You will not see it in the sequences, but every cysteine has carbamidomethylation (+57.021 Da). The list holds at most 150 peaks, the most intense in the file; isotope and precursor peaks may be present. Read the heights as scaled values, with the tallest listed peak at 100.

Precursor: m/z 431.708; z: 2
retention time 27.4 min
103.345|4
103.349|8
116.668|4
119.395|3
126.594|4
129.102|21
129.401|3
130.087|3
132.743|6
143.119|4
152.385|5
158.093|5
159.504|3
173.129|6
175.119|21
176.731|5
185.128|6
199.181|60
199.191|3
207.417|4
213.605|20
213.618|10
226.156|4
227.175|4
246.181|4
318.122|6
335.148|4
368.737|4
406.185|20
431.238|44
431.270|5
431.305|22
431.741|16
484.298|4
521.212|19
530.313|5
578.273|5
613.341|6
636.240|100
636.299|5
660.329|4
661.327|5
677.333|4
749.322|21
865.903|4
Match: LIDDACR
Estimated confidence: 0.99
PTMs: only the fixed ones; Chemical formula: C34H59N11O13S; Monoisotopic mass: 861.4015 Da; Explained intensity: 49%; Protein: C3/C5 convertase (C3, A0A2B4SDG2); Observed mass: 861.401 Da
Annotation: 175.12 is y1; 335.15 is y2; 406.19 is y3; 521.21 is y4; 636.24 is y5; 749.32 is y6; 227.18 is b2; 158.09 is y1-NH3; 318.12 is y2-NH3; 199.18 is a2

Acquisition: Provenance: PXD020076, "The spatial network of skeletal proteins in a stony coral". This sample is of Stylophora pistillata origin. Sample details: material: skeleton (cleaned skeletal powder); treatment: BS3 cross-linking; extract: EDTA-soluble skeletal organic matrix. enzyme=trypsin. The instrument was Q Exactive HF.